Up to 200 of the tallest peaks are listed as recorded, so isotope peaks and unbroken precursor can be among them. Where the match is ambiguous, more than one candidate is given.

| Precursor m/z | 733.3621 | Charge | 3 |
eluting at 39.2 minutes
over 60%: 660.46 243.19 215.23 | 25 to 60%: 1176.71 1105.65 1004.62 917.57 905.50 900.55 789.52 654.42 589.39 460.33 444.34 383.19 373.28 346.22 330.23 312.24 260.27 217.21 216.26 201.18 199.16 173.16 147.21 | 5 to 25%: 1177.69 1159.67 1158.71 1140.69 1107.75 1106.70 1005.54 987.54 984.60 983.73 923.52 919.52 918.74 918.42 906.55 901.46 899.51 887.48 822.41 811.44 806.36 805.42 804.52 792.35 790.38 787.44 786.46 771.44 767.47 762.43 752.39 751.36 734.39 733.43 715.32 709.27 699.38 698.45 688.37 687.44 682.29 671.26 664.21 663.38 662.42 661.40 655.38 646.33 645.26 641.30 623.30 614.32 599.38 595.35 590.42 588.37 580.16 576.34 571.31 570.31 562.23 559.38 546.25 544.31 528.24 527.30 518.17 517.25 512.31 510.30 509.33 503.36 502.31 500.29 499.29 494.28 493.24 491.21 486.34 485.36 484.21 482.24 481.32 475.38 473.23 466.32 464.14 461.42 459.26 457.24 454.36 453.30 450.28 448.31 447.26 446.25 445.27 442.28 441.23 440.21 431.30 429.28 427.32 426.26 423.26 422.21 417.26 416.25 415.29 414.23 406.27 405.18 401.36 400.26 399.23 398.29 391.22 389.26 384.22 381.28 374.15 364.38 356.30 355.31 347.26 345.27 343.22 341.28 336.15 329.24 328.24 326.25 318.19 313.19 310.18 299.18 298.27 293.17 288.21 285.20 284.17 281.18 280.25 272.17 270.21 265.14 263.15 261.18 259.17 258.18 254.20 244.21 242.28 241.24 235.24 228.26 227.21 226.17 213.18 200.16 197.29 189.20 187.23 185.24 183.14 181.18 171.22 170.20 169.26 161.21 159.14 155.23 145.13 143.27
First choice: LESEEYATVATSQEAESILK (0.99)
PTMs: none
Monoisotopic mass: 2197.0638 Da
Matched intensity: 30%
Cleavages seen: 18 of 19
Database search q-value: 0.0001
Source protein: Hypoxia up-regulated protein 1 (LOC551763, A0A7M7R7W3)
Position in protein: 708-727
Order taken from the database: L1-E2
Annotated peaks:
147.21 y1
187.23 y3^2
215.23 a2
243.19 b2
260.27 y2
312.24 b3-H2O
330.23 b3
373.28 y3
374.15 y3 13C
441.23 b4-H2O
459.26 b4
460.33 y4
461.42 y4 13C
570.31 b5-H2O
588.37 b5
589.39 y5
590.42 y5 13C
660.46 y6
661.40 y6 13C
751.36 b6
789.52 y7
790.38 y7 13C
804.52 b7-H2O
822.41 b7
917.57 y8
918.42 y8 13C
923.52 b8
1004.62 y9
1005.54 y9 13C
1105.65 y10
1106.70 y10 13C
1176.71 y11
1177.69 y11 13C

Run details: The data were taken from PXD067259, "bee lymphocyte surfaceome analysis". Sample origin: Apis mellifera. The sample: material: hemocytes; extract: cell-surface tryptic shaving peptides. Protein cleavage by trypsin. Acquisition details: instrument Orbitrap Exploris 240, fragmentation HCD. Fragment masses are of low resolution, good to about 0.5 m/z.